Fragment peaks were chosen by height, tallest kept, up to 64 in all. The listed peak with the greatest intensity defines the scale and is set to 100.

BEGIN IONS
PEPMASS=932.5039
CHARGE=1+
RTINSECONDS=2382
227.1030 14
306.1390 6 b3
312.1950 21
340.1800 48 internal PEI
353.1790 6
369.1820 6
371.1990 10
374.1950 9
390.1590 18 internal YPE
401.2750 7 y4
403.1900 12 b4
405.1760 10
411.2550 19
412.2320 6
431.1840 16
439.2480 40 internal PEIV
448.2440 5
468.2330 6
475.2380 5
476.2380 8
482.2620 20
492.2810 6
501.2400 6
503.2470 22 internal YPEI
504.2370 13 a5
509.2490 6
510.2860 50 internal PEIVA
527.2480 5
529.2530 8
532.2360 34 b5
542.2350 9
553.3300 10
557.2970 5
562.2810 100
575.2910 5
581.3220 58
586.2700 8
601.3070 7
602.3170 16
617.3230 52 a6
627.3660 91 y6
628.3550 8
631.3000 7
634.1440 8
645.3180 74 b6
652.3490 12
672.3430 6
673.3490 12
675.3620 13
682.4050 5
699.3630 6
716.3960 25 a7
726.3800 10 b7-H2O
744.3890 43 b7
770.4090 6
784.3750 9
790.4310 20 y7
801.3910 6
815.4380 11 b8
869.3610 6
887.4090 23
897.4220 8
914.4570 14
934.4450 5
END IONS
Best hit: AAYPEIVAV, high
PTMs: none | Calculated mass: 931.5015 Da | Matched intensity: 50% | Backbone bonds with an ion: 7 of 8 | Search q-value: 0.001 | Residues whose order the peaks leave open: none

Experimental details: Organism: Homo sapiens. Pleural effusion cells lysed; HLA class I complexes immunoprecipitated with W6/32 on Protein A resin, eluted with 10% acetic acid, filtered through a 5 kDa cutoff; Evosep One Whisper 20 SPD, timsTOF Pro 2 DDA with iRT peptides. Conditions of this sample: material: pleural effusion cells; clinical group: epithelioid malignant pleural mesothelioma; extract: HLA class I peptides (W6/32 immunoprecipitation). No digest: the peptides were measured without adding a protease. MS instrument: Bruker Daltonics timsTOF series.